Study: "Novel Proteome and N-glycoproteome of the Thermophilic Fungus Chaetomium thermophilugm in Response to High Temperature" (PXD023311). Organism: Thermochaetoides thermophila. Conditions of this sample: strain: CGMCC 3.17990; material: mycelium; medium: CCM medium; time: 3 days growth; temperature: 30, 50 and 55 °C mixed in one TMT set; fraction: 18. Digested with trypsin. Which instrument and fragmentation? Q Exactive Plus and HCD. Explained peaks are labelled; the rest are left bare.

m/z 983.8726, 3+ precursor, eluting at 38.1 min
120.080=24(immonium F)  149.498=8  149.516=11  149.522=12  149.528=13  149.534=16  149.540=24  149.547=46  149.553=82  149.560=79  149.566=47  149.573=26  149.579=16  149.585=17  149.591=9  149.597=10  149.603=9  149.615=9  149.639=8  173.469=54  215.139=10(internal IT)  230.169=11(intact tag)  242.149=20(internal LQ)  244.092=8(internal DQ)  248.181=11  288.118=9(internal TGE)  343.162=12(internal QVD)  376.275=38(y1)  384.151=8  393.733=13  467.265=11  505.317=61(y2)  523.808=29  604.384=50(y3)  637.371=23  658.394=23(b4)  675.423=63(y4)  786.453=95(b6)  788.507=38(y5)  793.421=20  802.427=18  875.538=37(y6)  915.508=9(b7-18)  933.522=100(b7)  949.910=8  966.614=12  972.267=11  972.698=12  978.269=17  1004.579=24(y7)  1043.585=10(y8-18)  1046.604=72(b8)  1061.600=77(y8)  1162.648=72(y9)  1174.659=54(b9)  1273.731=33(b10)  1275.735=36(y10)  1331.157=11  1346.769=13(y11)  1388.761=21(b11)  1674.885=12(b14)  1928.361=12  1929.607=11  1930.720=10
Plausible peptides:
1. [TMT6plex]-IVTDGAFLQVDQSAITGESLAVEK[TMT6plex] | high, 99%
Calculated mass: 2948.6112 Da
Mass error: -5.2 ppm
Explained intensity: 58%
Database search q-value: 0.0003
Taxon: Chaetomium thermophilum
Residues the ladder does not order: I1-D4, G5-A6, Q12-S13